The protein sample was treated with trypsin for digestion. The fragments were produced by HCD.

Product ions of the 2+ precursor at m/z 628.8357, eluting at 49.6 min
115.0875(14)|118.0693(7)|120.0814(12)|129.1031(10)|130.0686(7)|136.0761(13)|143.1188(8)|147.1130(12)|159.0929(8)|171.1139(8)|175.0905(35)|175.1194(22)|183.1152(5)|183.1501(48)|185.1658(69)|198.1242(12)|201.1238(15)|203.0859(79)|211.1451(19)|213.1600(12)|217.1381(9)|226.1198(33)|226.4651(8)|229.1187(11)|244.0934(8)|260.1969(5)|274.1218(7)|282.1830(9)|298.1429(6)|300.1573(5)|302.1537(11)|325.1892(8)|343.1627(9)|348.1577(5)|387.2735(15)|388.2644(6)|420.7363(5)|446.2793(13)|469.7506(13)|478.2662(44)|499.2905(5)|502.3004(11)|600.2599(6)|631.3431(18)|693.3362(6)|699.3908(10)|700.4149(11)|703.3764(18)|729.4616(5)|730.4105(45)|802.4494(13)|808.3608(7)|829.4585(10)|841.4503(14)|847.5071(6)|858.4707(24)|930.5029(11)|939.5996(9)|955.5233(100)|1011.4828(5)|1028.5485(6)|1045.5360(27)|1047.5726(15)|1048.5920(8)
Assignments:
143.1188 → internal AV-CO
171.1139 → internal AV
175.0905 → a(2)+
175.1194 → y(1)+
185.1658 → internal IV-CO
198.1242 → internal PQ-CO
201.1238 → internal VE-CO
203.0859 → b(2)+
213.1600 → internal IV
226.1198 → internal PQ
229.1187 → internal VE
302.1537 → b(3)+
325.1892 → internal VPQ
387.2735 → y(3)+
420.7363 → y(7)-H2O++
469.7506 → y(8)-NH3++
478.2662 → y(8)++
502.3004 → y(4)+
631.3431 → y(5)+
730.4105 → y(6)+
841.4503 → y(7)-NH3+
858.4707 → y(7)+
955.5233 → y(8)+
Hits:
  MAVPQVEDIVR - very high
Formula: C54H93N15O17S
Calculated mass: 1255.6595 Da
Precursor error: -2.1 ppm
Intensity explained: 59%
Residues the ladder does not order: M1-A2, I9-V10